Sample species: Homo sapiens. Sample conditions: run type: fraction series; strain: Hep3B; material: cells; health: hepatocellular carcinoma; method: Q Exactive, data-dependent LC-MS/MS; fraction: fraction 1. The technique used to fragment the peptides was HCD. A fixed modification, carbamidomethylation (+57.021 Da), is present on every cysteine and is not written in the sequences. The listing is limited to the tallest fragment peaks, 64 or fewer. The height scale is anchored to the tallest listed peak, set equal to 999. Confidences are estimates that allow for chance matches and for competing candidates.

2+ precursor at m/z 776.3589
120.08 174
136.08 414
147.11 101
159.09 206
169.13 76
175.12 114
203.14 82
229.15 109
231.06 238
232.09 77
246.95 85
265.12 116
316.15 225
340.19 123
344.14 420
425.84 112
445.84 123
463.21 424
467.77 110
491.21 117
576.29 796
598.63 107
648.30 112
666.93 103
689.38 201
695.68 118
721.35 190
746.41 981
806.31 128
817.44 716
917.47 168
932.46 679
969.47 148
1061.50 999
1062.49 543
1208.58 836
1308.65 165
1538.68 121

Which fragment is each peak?
1061.50 y9, 746.41 y6, 1208.58 y10, 576.29 y4, 817.44 y7, 932.46 y8, 463.21 y3, 344.14 b3, 231.06 b2, 316.15 a3, 689.38 y5, 120.08 Imm-F, 806.31 b7, 491.21 b4, 175.12 y1

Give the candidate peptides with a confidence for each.
N(deam)DIFEDAGILCQR
Certainty: near certain

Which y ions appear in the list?
y1, y3, y4, y5, y6, y7, y8, y9 and y10.

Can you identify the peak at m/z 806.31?
Ion b7 is the peak at m/z 806.31: the first 7 residues (NDIFEDA), charge 1+.